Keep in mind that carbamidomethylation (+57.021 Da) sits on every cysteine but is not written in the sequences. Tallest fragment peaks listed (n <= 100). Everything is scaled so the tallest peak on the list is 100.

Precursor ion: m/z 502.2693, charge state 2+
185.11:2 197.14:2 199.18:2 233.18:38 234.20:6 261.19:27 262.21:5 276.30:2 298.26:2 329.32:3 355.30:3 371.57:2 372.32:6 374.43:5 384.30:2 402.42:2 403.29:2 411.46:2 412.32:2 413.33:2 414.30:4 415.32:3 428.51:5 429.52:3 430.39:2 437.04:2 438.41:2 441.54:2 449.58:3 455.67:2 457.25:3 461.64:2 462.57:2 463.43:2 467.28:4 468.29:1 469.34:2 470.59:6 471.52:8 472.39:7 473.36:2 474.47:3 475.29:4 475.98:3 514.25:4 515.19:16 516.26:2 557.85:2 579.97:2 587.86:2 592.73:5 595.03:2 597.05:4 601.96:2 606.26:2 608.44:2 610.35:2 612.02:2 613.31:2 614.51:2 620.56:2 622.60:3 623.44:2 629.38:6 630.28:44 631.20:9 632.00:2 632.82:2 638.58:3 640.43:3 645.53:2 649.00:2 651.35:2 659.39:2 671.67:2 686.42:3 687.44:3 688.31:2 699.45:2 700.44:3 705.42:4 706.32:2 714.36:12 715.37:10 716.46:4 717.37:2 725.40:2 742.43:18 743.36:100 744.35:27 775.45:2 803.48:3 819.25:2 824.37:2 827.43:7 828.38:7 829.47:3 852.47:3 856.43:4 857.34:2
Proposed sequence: FLLDCGIR(+10.01), probability 99%
PTMs: a heavy SILAC label on R8 | Calculated mass: 1002.5196 Da | Precursor mass error: +4.4 ppm | Explained intensity: 50% | Backbone bonds with an ion: 7 of 7 | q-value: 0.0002 | Protein match: Myosin light chain kinase, smooth muscle (MYLK, Q15746) | Position in protein: 79-86 | Species: Homo sapiens | Neutral mass: 1002.524 Da
Ions assigned:
* 185.11 = y1
* 355.30 = y3
* 515.19 = y4
* 630.28 = y5
* 743.36 = y6
* 856.43 = y7
* 261.19 = b2
* 706.32 = b6
* 725.40 = y6-H2O
* 233.18 = a2
* 516.26 = y4 M+1
* 631.20 = y5 M+1
* 744.35 = y6 M+1
* 857.34 = y7 M+1

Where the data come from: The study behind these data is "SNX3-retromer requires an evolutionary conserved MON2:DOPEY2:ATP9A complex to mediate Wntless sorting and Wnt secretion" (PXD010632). The sample derives from Homo sapiens. Cleavage enzyme: trypsin. Spectra were recorded on LTQ Orbitrap Velos using CID fragmentation. Fragment masses are of low resolution, good to about 0.5 m/z.